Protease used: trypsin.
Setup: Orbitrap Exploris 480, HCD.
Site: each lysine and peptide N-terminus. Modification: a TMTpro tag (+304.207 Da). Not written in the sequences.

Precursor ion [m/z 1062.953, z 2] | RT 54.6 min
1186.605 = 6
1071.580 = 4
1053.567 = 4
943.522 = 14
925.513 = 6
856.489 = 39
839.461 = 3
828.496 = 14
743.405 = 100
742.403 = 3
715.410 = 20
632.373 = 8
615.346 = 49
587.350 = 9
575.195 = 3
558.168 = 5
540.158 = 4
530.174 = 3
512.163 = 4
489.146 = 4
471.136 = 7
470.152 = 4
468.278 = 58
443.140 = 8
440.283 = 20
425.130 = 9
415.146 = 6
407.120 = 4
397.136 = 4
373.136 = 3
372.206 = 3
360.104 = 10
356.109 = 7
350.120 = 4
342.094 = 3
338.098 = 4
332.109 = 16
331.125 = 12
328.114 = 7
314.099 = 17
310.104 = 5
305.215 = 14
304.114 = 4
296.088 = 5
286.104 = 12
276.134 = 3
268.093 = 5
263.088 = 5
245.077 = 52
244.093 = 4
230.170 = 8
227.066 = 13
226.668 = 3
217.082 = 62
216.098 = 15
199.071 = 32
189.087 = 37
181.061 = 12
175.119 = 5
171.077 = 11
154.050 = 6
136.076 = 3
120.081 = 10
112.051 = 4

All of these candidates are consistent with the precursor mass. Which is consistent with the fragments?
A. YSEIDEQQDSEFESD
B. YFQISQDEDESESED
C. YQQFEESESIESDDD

B

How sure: confident
Identified fragments: imm(F) at 120.081; imm(Y) at 136.076; internal-ES-CO at 189.087; internal-ES-H2O at 199.071; internal-SQ at 216.098; internal-ES at 217.082; internal-QD at 244.093; y2-H2O at 245.077; y2 at 263.088; internal-FQ at 276.134; internal-SES-H2O at 286.104; internal-SES at 304.114; whole tag at 305.215; internal-SQD at 331.125; y3-H2O at 332.109; internal-DED-H2O at 342.094; y3 at 350.120; internal-DED at 360.104; internal-QDE at 373.136; a1 at 440.283; b1 at 468.278; internal-DEDE at 489.146; a2 at 587.350; b2 at 615.346; a3 at 715.410; b3 at 743.405; a4 at 828.496; b4-NH3 at 839.461; b4 at 856.489; b5-H2O at 925.513; b5 at 943.522; b6-H2O at 1053.567; b6 at 1071.580; b7 at 1186.605